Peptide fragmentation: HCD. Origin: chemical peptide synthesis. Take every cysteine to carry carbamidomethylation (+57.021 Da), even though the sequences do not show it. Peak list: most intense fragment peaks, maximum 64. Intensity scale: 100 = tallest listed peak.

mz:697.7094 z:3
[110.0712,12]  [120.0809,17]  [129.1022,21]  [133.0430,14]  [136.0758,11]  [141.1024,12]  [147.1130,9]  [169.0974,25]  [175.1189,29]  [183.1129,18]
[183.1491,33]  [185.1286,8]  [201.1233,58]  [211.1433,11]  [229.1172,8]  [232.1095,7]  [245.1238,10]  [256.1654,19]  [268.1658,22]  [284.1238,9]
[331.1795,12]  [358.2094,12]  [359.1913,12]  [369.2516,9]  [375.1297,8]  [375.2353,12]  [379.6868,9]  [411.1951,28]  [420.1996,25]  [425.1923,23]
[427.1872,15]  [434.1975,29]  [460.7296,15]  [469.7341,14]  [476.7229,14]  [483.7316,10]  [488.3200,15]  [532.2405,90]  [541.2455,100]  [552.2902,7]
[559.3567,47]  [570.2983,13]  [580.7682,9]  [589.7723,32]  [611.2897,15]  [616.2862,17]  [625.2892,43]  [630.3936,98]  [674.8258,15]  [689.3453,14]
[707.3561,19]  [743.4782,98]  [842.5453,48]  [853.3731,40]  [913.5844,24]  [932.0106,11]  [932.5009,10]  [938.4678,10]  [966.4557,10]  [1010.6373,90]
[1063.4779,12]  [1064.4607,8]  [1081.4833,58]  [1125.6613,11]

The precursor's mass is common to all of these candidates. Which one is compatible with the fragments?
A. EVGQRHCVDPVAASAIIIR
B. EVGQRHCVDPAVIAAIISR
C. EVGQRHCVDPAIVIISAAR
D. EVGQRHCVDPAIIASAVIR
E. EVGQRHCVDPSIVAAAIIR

B, which is EVGQRHCVDPAVIAAIISR. Matched b and y ions stand at 16 for A, 22 for B, 17 for C, 16 for D and 14 for E.

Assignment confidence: very high, 99%
Annotation: 110.0712 Imm-H, 133.0430 Imm-C(cam), 141.1024 int(PA-28), 169.0974 int(PA), 175.1189 y1, 185.1286 int(IA), 201.1233 a2, 229.1172 b2, 245.1238 y2-17, 256.1654 int(IAA), 268.1658 int(PAV), 284.1238 int(DPA), 358.2094 y3-17, 369.2516 int(IAAI), 375.2353 y3, 425.1923 b7-18^2+, 434.1975 b7^2+, 483.7316 b8^2+, 488.3200 y4, 532.2405 b9-18^2+, 541.2455 b9^2+, 552.2902 b5-18, 559.3567 y5, 570.2983 b5, 580.7682 b10-18^2+, 589.7723 b10^2+, 616.2862 b11-18^2+, 625.2892 b11^2+, 630.3936 y6, 674.8258 b12^2+, 689.3453 b6-18, 707.3561 b6, 743.4782 y7, 842.5453 y8, 913.5844 y9, 932.0106 y17^2+, 938.4678 a8, 966.4557 b8, 1010.6373 y10, 1063.4779 b9-18, 1064.4607 b9-17, 1081.4833 b9, 1125.6613 y11